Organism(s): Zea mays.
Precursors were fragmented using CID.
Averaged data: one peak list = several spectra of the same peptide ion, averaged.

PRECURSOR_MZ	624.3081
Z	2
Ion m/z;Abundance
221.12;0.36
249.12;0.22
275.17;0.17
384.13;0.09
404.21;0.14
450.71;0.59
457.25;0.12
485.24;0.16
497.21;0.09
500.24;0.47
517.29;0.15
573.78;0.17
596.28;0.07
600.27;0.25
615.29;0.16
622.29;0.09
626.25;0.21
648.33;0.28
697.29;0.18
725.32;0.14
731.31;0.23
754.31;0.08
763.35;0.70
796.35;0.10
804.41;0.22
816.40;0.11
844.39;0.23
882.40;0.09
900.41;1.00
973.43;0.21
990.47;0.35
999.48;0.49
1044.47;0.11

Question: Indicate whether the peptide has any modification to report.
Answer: None to report.

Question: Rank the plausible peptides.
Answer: TFVHDMLEAGK
Est. probability: 0.99
Close rivals: none found

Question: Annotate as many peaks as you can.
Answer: y3 = 275.17, y4 = 404.21, y5 = 517.29, y6 = 648.33, y7 = 763.35, y8 = 900.41, y8(2+) = 450.71, y9 = 999.48, y9(2+) = 500.24, y10(2+) = 573.78, b2 = 249.12, b4 = 485.24, b5 = 600.27, b6 = 731.31, b7 = 844.39, b8 = 973.43, b9 = 1044.47, y8-18 = 882.40, a2 = 221.12, a4 = 457.25, a7 = 816.40, p-18(2+) = 615.29, internal HDM = 384.13, internal HDML = 497.21